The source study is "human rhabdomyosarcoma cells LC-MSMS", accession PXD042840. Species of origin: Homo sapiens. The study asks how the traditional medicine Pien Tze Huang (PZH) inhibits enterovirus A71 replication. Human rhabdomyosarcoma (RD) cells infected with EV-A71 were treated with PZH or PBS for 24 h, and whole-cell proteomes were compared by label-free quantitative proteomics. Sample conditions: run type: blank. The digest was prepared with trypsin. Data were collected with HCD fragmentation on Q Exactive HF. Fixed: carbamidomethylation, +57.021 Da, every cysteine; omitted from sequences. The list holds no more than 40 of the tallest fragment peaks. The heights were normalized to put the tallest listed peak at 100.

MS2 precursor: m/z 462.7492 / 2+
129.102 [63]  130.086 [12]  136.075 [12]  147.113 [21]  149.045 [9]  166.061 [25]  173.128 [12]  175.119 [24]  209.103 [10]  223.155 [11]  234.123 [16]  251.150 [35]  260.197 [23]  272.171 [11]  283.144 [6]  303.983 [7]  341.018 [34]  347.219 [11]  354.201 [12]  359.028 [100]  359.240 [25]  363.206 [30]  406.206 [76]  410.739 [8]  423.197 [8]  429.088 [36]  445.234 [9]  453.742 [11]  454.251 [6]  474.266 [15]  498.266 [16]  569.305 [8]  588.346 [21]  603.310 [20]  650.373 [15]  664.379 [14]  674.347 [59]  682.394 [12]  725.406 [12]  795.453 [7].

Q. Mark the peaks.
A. y7++ 406.206; y6 674.347; b2 251.150; y3 359.240; y1 175.119; y5 603.310; y4 474.266; a2 223.155; precursor-H2O++ 453.742

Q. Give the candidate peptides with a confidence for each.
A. IHAEN(deam)AIR
Posterior probability: 0.95
Not ruled out: none

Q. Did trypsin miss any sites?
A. It has none.

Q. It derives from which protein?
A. Charged multivesicular body protein 1b (CHMP1B, Q7LBR1), residues 50 to 57.

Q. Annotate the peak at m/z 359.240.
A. The identity of the m/z 359.240 peak is y3: the last 3 residues (AIR), charge 1+.

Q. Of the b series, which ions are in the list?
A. b2.